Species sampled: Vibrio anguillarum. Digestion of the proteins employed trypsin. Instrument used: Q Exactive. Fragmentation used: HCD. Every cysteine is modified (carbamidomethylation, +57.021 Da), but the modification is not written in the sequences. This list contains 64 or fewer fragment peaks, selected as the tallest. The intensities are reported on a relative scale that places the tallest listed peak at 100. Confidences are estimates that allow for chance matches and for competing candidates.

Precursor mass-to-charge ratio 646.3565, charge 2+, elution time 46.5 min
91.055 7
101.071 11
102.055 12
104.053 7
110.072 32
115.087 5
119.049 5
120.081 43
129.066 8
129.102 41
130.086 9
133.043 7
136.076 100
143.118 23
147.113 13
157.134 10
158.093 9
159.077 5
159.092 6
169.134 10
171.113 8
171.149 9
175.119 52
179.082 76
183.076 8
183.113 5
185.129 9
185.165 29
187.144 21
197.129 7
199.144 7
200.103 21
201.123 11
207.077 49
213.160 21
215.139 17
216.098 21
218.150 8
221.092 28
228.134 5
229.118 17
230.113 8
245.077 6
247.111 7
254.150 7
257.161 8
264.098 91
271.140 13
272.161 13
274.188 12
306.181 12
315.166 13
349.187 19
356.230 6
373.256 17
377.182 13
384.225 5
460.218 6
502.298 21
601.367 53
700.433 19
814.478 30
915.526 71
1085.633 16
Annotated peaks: 175.12: y1 +R; 274.19: y2 +V; 373.26: y3 +V; 502.30: y4 +E; 601.37: y5 +V; 700.43: y6 +V; 814.48: y7 +N; 915.53: y8 +T; 1085.63: y10 +GI; 207.08: b1 +[Carbamyl]-Y; 264.10: b2 +G; 377.18: b3 +I; 158.09: y1-NH3; 257.16: y2-NH3; 356.23: y3-NH3; 460.22: b4-H2O; 179.08: a1; 349.19: a3; 143.12: int. GI-CO; 171.11: int. GI; 171.15: int. VV-CO; 187.14: int. IT-CO; 197.13: int. IT-H2O; 199.14: int. VV; 201.12: int. VE-CO; 215.14: int. IT; 216.10: int. TN; 229.12: int. VE; 254.15: int. GIT-H2O; 272.16: int. GIT; 315.17: int. TNV; 102.06: immonium E; 136.08: immonium Y
Best candidate: [Carbamyl]-YGITNVVEVVR (highly likely, 90%)
Modifications: carbamylation on the N-terminus | Molecular formula: C57H94N16O18 | Theoretical neutral mass: 1290.6932 Da | Precursor mass error: +4.1 ppm | Explained intensity: 68% | Bonds covered: 10 of 10 | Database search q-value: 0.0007 | From protein: Phosphoenolpyruvate carboxykinase (ATP) (pckA, A0A191W0T9) | Position in protein: 17-27